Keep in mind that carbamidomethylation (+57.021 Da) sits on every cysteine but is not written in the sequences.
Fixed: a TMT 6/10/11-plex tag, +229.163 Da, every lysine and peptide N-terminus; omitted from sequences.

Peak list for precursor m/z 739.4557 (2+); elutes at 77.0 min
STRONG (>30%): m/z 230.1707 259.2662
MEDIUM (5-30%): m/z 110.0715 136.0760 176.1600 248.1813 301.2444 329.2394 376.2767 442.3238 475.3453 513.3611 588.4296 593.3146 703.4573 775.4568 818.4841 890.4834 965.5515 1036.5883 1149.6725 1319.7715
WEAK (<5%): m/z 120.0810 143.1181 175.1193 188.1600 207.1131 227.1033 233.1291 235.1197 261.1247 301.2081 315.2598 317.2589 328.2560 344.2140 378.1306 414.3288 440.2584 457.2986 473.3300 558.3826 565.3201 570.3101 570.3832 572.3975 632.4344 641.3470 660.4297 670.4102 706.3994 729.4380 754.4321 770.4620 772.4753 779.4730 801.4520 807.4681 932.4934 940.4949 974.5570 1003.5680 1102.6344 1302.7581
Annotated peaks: cleaved tag 230.1707; y1+ 376.2767; b1+ 329.2394; b2+ 442.3238; y4+ 703.4573; a1+ 301.2444; b3+ 513.3611; b6+ 890.4834; y3+ 588.4296; y5+ 818.4841; b5+ 775.4568; y2+ 475.3453; y6+ 965.5515; y7+ 1036.5883; y8+ 1149.6725; b4+ 660.4297; immonium F 120.0810; b7+ 1003.5680; a2+ 414.3288; a4+ 632.4344; b8+ 1102.6344; FN[Deamidated]D internal 378.1306; y5-NH3+ 801.4520
Sequences that fit:
1) VIAFN[Deamidated]DIVK - 0.99
PTMs: deamidation on N5; Chemical formula: C64[13C]8H118N12[15N]2O18; Precursor mass error: +0.7 ppm; Taxon: Bacillus subtilis; Observed mass: 1476.897 Da; Residues the ladder does not order: none

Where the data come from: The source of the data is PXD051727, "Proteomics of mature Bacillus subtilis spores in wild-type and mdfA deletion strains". This sample is of Bacillus subtilis PY79 origin. The sample: strain: PY79; material: mature spores; extract: high pH reversed-phase peptide fraction; fraction: 5. The protease here was trypsin. Measured on Orbitrap Fusion.